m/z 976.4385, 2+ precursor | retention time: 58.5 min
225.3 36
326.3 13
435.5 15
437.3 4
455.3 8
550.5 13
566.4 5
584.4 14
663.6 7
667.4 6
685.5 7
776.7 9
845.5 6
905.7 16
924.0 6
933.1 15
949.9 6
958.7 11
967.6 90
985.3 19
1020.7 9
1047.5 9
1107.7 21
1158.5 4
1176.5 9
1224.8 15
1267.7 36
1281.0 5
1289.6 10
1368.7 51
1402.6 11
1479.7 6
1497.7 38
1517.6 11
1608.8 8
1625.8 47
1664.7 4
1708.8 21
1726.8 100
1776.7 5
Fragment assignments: 435.5 is y3 +FLR; 550.5 is y4 +D; 663.6 is y5 +I; 776.7 is y6 +L; 905.7 is y7 +E; 1020.7 is y8 +D; 1107.7 is y9 +S; 1267.7 is y10 +C[Carbamidomethyl]; 1368.7 is y11 +T; 1497.7 is y12 +E; 933.1 is y15++ +HTE; 225.3 is b2 +SH; 326.3 is b3 +T; 455.3 is b4 +E; 584.4 is b5 +E; 685.5 is b6 +T; 845.5 is b7 +C[Carbamidomethyl]; 1047.5 is b9 +SD; 1176.5 is b10 +E; 1289.6 is b11 +L; 1402.6 is b12 +I; 1517.6 is b13 +D; 1664.7 is b14 +F; 1479.7 is y12-H2O; 1608.8 is y13-H2O; 924.0 is y15-H2O++; 437.3 is b4-H2O; 566.4 is b5-H2O; 667.4 is b6-H2O; 1158.5 is b10-H2O; 967.6 is precursor-H2O++
Best hit: SHTEETC[Carbamidomethyl]SDELIDFLR
Match confidence: 99%
Modifications: carbamidomethylation on C7
Formula: C81H126N22O32S
Calculated mass: 1950.8629 Da
Precursor mass error: -0.2 ppm
Backbone bonds with an ion: 14 of 15
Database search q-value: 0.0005
From protein: Cytochrome b-c1 complex subunit 6 (UQCRH, A0ABM5G7Q4)
Position in protein: 58-73
Observed mass: 1950.862 Da
Order taken from the database: L15-R16

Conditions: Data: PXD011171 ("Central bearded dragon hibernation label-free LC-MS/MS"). Species: Pogona vitticeps. Cleaved with trypsin. Measurements were performed with Orbitrap Fusion Lumos as the instrument. Fragment m/z values are accurate only to about 0.5.